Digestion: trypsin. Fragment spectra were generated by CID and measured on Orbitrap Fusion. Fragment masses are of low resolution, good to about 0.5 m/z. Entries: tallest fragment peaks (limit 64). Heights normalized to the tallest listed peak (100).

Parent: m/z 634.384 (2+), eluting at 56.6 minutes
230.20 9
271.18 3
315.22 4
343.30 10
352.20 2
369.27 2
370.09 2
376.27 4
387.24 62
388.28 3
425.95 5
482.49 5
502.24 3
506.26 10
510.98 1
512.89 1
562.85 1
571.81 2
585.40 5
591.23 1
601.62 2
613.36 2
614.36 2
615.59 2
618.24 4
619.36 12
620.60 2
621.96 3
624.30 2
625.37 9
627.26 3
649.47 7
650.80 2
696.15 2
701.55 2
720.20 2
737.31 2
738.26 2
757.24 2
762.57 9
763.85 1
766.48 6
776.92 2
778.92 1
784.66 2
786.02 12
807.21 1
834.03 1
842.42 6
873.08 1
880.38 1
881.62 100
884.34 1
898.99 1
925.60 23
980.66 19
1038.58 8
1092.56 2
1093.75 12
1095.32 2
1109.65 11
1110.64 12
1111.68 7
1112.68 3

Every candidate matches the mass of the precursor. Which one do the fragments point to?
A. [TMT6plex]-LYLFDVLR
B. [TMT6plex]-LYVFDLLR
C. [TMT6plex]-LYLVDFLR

A, peptide [TMT6plex]-LYLFDVLR. Per candidate, the matched b and y ions number 12 for A, 6 for B and 8 for C.

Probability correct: 0.99
Fragment ions: 271.18: y2-NH3; 315.22: a1; 343.30: b1; 387.24: y3; 388.28: y3 M+1; 502.24: y4; 506.26: b2; 619.36: b3; 625.37: parent-H2O²⁺; 649.47: y5; 762.57: y6; 766.48: b4; 881.62: b5; 925.60: y7; 980.66: b6; 1093.75: b7